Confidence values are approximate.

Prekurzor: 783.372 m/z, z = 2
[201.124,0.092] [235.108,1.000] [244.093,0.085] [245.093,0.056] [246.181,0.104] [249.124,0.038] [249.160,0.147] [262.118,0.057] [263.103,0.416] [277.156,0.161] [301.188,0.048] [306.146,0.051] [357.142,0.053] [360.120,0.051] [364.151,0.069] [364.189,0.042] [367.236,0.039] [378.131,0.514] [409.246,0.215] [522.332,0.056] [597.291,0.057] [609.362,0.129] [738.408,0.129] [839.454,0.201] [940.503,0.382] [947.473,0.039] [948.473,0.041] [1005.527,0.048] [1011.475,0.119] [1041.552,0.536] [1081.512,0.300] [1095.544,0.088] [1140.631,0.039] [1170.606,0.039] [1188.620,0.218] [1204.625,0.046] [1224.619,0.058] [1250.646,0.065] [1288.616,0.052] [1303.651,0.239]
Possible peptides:
  DFDFTTTESIYVK, 0.99
Modifications: none
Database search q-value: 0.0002
Protein match: Midasin (MDN1, Q12019)
Taxon: Saccharomyces cerevisiae
Measured neutral mass: 1564.729 Da
Stretches of unproven order: D1-F2, V12-K13
What each peak is: y2 246.181, y3 409.246, y4 522.332, y5 609.362, y6 738.408, y7 839.454, y8 940.503, y9 1041.552, y10 1188.620, y11 1303.651, b2 263.103, b3 378.131, y10-H2O 1170.606, b2-H2O 245.093, b3-H2O 360.120, a2 235.108, int(SI) 201.124, int(FT) 249.124, int(IY-CO) 249.160, int(IY) 277.156, int(DFT) 364.151, int(SIY) 364.189

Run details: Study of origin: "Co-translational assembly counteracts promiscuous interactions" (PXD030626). The origin of the sample is Saccharomyces cerevisiae. Sample details: material: affinity pull-down eluate. Digestion: trypsin. The mass spectrometer used for acquisition was Orbitrap Fusion Lumos. Fragment peaks have been charge-reduced to 1+ wherever their charge could be determined.